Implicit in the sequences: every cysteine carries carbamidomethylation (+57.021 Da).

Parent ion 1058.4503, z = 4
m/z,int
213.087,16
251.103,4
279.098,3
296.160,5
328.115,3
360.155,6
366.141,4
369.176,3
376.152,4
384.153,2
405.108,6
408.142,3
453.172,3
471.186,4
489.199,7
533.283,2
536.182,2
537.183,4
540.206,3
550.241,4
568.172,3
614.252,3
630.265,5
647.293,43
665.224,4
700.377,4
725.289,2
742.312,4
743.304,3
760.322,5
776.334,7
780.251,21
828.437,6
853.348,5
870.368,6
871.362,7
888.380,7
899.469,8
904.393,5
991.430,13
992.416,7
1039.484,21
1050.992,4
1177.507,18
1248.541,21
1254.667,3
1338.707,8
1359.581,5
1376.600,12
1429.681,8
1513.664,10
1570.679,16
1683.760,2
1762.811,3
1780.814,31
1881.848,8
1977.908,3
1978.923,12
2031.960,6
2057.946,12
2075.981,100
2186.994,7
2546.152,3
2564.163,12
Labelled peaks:
ion	m/z
y5	550.241
y6 +P	647.293
y7 +E	776.334
y8 +Q	904.393
y9 +S	991.430
y10 +W	1177.507
y11 +A	1248.541
y12 +Q	1376.600
y13 +H	1513.664
y14 +G	1570.679
y15 +L	1683.760
y16 +P	1780.814
y17 +T	1881.848
y18 +P	1978.923
y19 +P	2075.981
y23	2564.163
b9	760.322
b10 +Q	888.380
y6-NH3	630.265
y12-NH3	1359.581
y16-H2O	1762.811
y19-H2O	2057.946
y20-H2O	2186.994
y23-H2O	2546.152
b5-NH3	384.153
b6-NH3	471.186
b8-H2O	614.252
b9-H2O	742.312
b9-NH3	743.304
b10-H2O	870.368
b10-NH3	871.362
internal PD	213.087
internal DY-CO	251.103
internal DY	279.098
internal PPT	296.160
internal DPD	328.115
internal PDF	360.155
internal PDY	376.152
internal CED	405.108
internal PDFE	489.199
internal PLGHQ	533.283
internal PDYC	536.182
internal DYCE	568.172
internal PDYCE	665.224
internal PDYCED	780.251
Peptide: QGGTGSSGQQPDYCEDPDFEPPTPLGHQAWSQEPGGTCR
P(correct): 0.90
Formula: C177H256N52O66S2; Matched intensity: 82%; Protein match: Uncharacterized protein (g.19874, A0A1B6FZZ3); Residues: 132-170; Precursor neutral mass: 4229.772 Da

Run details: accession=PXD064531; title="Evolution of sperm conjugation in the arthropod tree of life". The sample: organism: Cuerna striata; material: spermatostyles (pooled from several males); extract: SDS-PAGE gel slice, in-gel tryptic digest; fraction: gel slice 3. The digestion used trypsin. The data come from Orbitrap Fusion Lumos.